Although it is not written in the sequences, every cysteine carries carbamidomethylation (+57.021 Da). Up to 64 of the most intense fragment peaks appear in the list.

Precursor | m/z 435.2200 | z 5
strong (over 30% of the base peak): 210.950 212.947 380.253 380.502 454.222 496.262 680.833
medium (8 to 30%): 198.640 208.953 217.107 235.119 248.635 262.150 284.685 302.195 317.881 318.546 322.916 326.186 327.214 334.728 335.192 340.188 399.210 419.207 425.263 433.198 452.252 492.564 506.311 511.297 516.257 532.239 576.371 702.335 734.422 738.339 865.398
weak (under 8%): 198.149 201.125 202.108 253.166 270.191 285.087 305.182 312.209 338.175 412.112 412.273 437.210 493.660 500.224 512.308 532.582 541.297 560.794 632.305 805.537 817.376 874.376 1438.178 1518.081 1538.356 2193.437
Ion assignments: y2+ +SR (262.150) | y3+ +H (399.210) | y4+ +P (496.262) | y4++ (248.635) | y9++ (632.305) | y10++ +P (680.833) | y10+++ (454.222) | y11++ +D (738.339) | y11+++ (492.564) | b2+ +LR (270.191) | b3+ +G (327.214) | b5+ +PS (511.297) | b2-NH3+ (253.166) | b6-H2O++ (340.188) | DPFR internal (516.257) | PFRDW internal (702.335) | PFRDWY internal (865.398)
Best match: LRGPSWDPFRDWYPHSR
Probability correct: 99%
Modified residues: none
Formula: C101H138N30O25
Calculated monoisotopic mass: 2171.0449 Da
Cleavages seen: 9 of 16
Measured neutral mass: 2171.064 Da
Residues whose order the peaks leave open: L1-R2, P4-S5, F9-Y13, S16-R17

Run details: Sample: Homo sapiens. The sample: strain: U87 glioma cell line; genotype: EGFRvIII mutant; extract: phosphotyrosine immunoprecipitation. Fragmentation technique: HCD.